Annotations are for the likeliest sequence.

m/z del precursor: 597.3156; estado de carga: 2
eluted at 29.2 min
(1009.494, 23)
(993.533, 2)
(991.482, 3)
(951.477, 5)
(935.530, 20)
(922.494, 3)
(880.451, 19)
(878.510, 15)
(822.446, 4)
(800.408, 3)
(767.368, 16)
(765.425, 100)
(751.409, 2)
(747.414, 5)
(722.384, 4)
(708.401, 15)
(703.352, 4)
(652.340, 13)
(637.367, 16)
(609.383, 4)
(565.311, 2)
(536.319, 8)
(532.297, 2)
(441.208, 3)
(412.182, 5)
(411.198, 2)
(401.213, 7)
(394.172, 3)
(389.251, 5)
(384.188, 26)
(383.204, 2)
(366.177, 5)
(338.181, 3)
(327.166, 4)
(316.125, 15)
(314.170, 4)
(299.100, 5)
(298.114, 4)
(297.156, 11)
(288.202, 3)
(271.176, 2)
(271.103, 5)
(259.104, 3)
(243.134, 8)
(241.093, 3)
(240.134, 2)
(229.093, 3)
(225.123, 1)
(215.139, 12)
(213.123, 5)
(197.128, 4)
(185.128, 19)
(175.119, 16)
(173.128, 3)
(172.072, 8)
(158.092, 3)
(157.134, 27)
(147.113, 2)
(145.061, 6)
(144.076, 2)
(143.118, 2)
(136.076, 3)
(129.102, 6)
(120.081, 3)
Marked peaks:
175.119: y1 +R
288.202: y2 +L
389.251: y3 +T
536.319: y4 +F
637.367: y5 +T
708.401: y6 +A
765.425: y7 +G
878.510: y8 +L
935.530: y9 +G
145.061: b2 +SG
259.104: b3 +N
316.125: b4 +G
158.092: y1-NH3
271.176: y2-NH3
747.414: y7-H2O
241.093: b3-H2O
298.114: b4-H2O
299.100: b4-NH3
411.198: b5-H2O
412.182: b5-NH3
144.076: internal GN-CO
172.072: internal GN
197.128: internal TL-H2O
215.139: internal TL
229.093: internal GNG
120.081: F immonium
Sequences that fit:
1. SGNGLGATFTLR (high, 99%)
Modifications: none | Theoretical neutral mass: 1192.6200 Da | Explained intensity: 52% | Taxon: Mus musculus | Neutral mass: 1192.617 Da | Residues the ladder does not order: S1-G2

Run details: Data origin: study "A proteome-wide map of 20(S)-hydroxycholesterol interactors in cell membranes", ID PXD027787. Organism(s): Mus musculus. Experimental condition: strain: NIH3T3; material: cell lysate; extract: biotinylated 20(S)-hydroxycholesterol probe pulldown. Proteolysis was carried out with trypsin. Precursors were fragmented using HCD.